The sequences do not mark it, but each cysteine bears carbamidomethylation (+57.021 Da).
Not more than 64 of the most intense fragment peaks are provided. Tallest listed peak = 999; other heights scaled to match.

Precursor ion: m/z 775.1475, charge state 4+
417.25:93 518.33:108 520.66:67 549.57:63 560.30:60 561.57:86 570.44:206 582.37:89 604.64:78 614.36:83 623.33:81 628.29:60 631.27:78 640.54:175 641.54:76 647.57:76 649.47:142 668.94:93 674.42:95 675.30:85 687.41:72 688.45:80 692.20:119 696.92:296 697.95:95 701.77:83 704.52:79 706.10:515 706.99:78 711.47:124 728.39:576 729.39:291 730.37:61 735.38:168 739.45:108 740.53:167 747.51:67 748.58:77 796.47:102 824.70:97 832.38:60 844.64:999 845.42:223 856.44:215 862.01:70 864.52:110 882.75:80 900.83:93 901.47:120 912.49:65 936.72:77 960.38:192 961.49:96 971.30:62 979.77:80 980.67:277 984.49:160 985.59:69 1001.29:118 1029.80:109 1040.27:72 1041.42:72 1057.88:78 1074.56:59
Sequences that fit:
- RQPSISDQQVSALPYSDQIQQPLTNQR [very strong]
Modified residues: none
Monoisotopic mass: 3096.5588 Da
Precursor error: +0.7 ppm
Bond coverage: 13 of 26
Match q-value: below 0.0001
Protein's organism: Mus musculus
Measured neutral mass: 3096.561 Da
Matched peaks: y3 (417.25); y4 (518.33); b10^2 (570.44); b5 (582.37); y5 (631.27); b12^2 (649.47); b13^2 (706.10); y6 (728.39); y6 13C (729.39); y14^2 (844.64); y7 (856.44); y15^2 (900.83); b8 (912.49); y8 (984.49); y8 13C (985.59); b18^2 (1001.29); y18^2 (1029.80)

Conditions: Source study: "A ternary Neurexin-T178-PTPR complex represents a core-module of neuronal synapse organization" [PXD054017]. Organisms in this study: Mus musculus and Rattus norvegicus. Experimental condition: material: brain membrane fraction; treatment: affinity purification with anti-NRX1A; method: Orbitrap Elite, CID top10. The peptides come from proteins digested with trypsin. Fragments were measured at unit resolution, so match them within 0.5 m/z.